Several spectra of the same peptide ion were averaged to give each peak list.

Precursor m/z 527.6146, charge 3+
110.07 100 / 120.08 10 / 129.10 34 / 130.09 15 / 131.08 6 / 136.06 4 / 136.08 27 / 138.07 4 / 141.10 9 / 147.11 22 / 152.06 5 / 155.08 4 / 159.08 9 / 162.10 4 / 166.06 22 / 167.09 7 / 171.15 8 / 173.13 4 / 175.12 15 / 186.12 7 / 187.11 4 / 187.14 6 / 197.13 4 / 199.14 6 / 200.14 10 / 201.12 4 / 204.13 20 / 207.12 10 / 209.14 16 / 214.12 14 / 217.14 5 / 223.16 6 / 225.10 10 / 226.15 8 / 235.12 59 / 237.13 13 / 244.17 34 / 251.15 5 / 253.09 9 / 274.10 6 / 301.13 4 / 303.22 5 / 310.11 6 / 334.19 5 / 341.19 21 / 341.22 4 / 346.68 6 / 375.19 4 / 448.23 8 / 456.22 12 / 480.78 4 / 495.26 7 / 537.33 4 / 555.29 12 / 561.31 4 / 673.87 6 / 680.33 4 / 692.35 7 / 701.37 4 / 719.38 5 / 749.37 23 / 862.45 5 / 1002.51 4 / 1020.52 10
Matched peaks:
immonium H	110.07
y1-H2O+	129.10
y1-NH3+	130.09
internal GT-CO	131.08
y1+	147.11
internal GT	159.08
y2-H2O+	186.12
y2-NH3+	187.11
y2+	204.13
a2+	207.12
internal HV-CO	209.14
internal DH-CO	225.10
b2+	235.12
internal HV	237.13
internal DH	253.09
internal DHG	310.11
b3+	334.19
y3+	341.19
y6++	346.68
y7++	375.19
y4+	456.22
y14+++	495.26
y5+	555.29
b5+	561.31
y6+	692.35
b7-H2O+	701.37
b7+	719.38
y7+	749.37
y8+	862.45
y10-H2O+	1002.51
y10+	1020.52
Proposed peptide: PHVN[+14.0157]VGTIGHVDHGK (prob. 99%)
Modified residues: methylation on N4
Elemental formula: C69H109N23O20
Residues the ladder does not order: N4-V5, G6-T7

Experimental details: This one is from Escherichia coli. The peptide ions were fragmented by HCD.